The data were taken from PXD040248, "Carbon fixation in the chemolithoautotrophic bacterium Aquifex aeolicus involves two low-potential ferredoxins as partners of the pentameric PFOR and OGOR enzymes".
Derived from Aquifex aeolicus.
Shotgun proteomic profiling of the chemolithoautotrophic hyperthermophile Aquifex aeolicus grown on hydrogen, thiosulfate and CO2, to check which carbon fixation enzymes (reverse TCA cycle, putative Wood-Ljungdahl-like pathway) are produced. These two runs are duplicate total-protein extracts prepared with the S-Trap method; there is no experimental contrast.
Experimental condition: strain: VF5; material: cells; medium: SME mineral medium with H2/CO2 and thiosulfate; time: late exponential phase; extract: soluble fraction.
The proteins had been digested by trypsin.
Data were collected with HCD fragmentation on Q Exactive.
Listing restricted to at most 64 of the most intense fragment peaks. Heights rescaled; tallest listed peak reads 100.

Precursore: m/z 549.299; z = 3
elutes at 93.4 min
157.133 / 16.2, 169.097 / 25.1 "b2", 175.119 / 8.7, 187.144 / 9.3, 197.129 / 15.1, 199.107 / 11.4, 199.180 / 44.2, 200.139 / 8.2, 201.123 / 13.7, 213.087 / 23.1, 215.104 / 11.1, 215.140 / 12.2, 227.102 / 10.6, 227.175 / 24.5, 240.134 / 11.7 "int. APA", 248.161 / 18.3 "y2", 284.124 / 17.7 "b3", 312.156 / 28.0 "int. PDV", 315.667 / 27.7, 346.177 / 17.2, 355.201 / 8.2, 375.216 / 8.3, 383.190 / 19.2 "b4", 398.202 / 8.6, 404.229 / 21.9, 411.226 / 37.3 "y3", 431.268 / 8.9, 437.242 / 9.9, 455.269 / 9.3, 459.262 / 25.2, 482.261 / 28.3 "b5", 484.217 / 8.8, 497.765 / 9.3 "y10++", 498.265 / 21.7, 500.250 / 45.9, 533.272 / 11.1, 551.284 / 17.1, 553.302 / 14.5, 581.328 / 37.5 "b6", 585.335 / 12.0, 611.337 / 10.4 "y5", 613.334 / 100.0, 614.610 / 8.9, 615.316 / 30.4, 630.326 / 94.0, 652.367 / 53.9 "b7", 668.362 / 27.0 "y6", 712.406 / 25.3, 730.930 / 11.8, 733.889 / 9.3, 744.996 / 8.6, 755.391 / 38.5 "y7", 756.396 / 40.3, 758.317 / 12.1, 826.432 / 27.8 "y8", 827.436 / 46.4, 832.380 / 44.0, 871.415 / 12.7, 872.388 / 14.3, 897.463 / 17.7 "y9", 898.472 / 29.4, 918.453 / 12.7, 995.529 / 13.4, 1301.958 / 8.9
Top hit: APDVVVAPAASGSLYTK (99%)
Modifications: none
Chemical formula: C74H120N18O24
Theoretical neutral mass: 1644.8723 Da
Share of listed intensity explained: 29%
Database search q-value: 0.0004
Source protein: Threonine synthase (thrC1, O66864)
Residues: 227-243
Organism: Aquifex aeolicus
Order taken from the database: A1-P2, S13-L14, T16-K17